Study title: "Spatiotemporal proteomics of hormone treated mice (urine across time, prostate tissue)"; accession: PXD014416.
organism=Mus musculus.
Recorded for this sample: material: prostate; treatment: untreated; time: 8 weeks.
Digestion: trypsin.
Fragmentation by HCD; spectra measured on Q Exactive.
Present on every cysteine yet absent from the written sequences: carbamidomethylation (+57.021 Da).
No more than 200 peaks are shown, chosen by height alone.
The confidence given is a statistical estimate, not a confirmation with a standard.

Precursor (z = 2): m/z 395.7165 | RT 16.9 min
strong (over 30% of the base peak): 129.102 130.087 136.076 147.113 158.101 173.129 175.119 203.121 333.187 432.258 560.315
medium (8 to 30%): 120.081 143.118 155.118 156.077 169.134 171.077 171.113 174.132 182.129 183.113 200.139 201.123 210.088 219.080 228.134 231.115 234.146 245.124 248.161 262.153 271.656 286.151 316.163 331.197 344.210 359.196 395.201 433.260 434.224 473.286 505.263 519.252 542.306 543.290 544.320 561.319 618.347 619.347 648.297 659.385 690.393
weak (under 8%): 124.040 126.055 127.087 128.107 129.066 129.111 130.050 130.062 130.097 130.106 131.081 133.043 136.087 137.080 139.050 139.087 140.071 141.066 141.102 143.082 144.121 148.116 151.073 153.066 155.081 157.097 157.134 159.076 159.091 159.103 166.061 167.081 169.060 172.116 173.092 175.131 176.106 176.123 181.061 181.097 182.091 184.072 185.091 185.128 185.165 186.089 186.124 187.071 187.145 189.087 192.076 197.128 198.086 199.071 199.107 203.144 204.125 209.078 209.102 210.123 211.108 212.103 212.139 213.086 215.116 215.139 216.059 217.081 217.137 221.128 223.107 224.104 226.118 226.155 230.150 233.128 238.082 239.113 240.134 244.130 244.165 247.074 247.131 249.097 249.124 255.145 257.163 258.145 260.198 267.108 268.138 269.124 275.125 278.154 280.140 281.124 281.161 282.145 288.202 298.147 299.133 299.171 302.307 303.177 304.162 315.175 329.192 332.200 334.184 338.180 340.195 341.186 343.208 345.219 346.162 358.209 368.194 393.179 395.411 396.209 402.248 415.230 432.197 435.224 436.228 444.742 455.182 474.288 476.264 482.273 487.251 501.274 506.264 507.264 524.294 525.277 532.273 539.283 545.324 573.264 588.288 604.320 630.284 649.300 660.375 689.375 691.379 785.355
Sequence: MVQVASR
Posterior probability: 99%
Alternatives: none found
Mods: none
Elemental formula: C32H59N11O10S
Calculated monoisotopic mass: 789.4167 Da
Error: +2.2 ppm
Matched intensity: 31%
Cleavages seen: 6 of 6
Protein match: Xanthine dehydrogenase/oxidase (Xdh, Q00519)
Protein's organism: Mus musculus
Residues whose order the peaks leave open: none
Annotation: y1 (175.119), y1 iso1 (176.123), a2 (203.121), a2 iso1 (204.125), b2 (231.115), VAS-H2O internal (240.134), y2-NH3 (245.124), VAS internal (258.145), y2 (262.153), y5-H2O 2+ (271.656), QVA internal (299.171), y3-H2O (315.175), y3-NH3 (316.163), y3 (333.187), y4-NH3 (415.230), y4 (432.258), y4 iso1 (433.260), y5-H2O (542.306), y5-NH3 (543.290), y5 (560.315), y5 iso1 (561.319), y6 (659.385)